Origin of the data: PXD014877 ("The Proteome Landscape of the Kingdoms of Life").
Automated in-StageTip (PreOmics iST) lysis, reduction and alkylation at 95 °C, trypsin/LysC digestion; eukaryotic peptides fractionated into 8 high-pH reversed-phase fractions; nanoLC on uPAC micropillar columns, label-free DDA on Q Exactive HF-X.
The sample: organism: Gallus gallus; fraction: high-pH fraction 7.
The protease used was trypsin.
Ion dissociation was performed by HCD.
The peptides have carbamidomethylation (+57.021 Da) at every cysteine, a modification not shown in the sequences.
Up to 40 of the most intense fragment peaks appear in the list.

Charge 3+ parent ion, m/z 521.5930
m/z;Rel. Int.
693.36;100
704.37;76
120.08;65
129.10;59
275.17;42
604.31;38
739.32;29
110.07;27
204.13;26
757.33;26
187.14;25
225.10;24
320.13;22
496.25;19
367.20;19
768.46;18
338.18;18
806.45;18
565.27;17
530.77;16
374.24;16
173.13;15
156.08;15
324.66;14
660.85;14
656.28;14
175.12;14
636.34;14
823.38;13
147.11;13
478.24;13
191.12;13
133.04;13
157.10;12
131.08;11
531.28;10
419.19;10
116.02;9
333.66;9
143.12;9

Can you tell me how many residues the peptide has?
15 residues.

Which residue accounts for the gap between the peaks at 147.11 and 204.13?
Taking the difference yields 57.02, in agreement with glycine (G), residue mass 57.02.

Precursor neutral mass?
Neutral mass: 1561.757 Da; formula: (m/z − 1.00728) × 3.

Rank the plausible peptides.
#1 SHLGTCTLGDFVAGK | 0.99

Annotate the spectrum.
{"immonium H": 110.07, "immonium F": 120.08, "y1-18": 129.10, "immonium C(cam)": 133.04, "y1": 147.11, "y2": 204.13, "b2": 225.10, "y3": 275.17, "int(GDF)": 320.13, "b3": 338.18, "y4": 374.24, "int(GDFV)": 419.19, "b5-18": 478.24, "b5": 496.25, "y6": 636.34, "b6": 656.28, "y7": 693.36, "b7-18": 739.32, "b7": 757.33, "y8": 806.45}

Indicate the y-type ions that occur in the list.
y1, y2, y3, y4, y6, y7 and y8.

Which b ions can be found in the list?
b2, b3, b5, b6 and b7.